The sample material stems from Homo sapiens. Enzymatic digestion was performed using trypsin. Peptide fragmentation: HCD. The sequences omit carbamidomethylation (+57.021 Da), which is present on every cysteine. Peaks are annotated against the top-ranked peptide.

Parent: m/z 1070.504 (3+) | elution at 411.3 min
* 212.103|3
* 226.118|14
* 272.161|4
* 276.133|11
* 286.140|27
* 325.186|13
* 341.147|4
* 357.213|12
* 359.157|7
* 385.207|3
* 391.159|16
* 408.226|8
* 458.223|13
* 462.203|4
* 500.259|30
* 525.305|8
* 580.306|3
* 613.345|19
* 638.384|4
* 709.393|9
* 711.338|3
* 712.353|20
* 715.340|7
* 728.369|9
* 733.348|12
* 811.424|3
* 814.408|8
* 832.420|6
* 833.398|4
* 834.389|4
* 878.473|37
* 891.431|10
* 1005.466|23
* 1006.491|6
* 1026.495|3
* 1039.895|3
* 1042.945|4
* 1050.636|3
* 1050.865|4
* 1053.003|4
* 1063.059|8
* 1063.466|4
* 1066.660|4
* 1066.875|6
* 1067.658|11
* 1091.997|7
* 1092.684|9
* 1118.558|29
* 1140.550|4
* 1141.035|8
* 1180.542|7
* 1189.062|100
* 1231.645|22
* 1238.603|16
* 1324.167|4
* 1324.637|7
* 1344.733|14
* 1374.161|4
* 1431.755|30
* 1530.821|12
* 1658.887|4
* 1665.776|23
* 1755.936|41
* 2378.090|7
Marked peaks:
408.226: y4
580.306: y6 +TA
711.338: y7 +M
1665.776: y15
833.398: y15++
1026.495: y18++ +CLL
1091.997: y19++ +M
1140.550: y20++ +P
1189.062: y21++ +P
1238.603: y22++ +V
1374.161: y25++ +TAV
276.133: b2 +FQ
391.159: b3 +D
462.203: b4 +A
733.348: b7 +TAV
832.420: b8 +V
1180.542: y21-NH3++
715.340: b7-H2O
814.408: b8-H2O
272.161: internal TAV
325.186: internal LPN
359.157: internal DATA
712.353: internal PPMCLL
Best hit: FQDATAVVPPMCLLPNSHYEQVMTAFGGK as its M+1 isotope, 90%
Calculated monoisotopic mass: 3207.5191 Da; Share of listed intensity explained: 38%; Backbone bonds with an ion: 12 of 28; From protein: 2-hydroxyacyl-CoA lyase 1 (HACL1, Q9UJ83); Protein positions: 500-528; Neutral mass: 3208.490 Da (M+1 peak); Stretches of unproven order: F1-Q2, T5-V7, C12-L14, P15-V22, T24-A25, F26-K29